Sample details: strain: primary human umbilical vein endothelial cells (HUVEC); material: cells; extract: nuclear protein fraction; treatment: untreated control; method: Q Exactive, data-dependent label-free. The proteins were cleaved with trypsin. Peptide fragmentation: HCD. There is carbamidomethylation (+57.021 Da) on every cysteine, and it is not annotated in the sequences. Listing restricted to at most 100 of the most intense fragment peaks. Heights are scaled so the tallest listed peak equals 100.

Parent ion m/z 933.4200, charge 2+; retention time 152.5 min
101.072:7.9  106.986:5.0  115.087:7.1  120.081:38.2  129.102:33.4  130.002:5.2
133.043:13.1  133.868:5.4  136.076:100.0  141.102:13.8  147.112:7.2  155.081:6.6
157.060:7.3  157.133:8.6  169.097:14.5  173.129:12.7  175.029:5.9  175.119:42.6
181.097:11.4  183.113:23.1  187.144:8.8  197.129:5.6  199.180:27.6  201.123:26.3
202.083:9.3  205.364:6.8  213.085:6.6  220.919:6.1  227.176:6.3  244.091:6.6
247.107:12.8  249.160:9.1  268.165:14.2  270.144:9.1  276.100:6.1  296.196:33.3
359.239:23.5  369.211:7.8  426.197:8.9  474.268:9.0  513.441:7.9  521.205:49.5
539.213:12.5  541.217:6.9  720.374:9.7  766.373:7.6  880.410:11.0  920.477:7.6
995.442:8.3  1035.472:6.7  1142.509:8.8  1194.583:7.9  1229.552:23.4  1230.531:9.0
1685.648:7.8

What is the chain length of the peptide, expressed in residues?
The peptide is 15 residues long.

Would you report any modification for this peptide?
No.

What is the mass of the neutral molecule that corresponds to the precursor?
1864.825 Da, from (m/z − 1.00728) × 2.

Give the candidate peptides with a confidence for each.
VTLYCSFDNYEDAIR
Confidence in the match: firm, 99%

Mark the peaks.
120.081: immonium F
133.043: immonium C(cam)
136.076: immonium Y
173.129: a2
175.119: y1
183.113: b2-H2O
201.123: b2
296.196: b3-H2O
359.239: y3
474.268: y4
766.373: y6
880.410: y7
995.442: y8
1142.509: y9
1229.552: y10

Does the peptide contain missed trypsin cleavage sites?
None.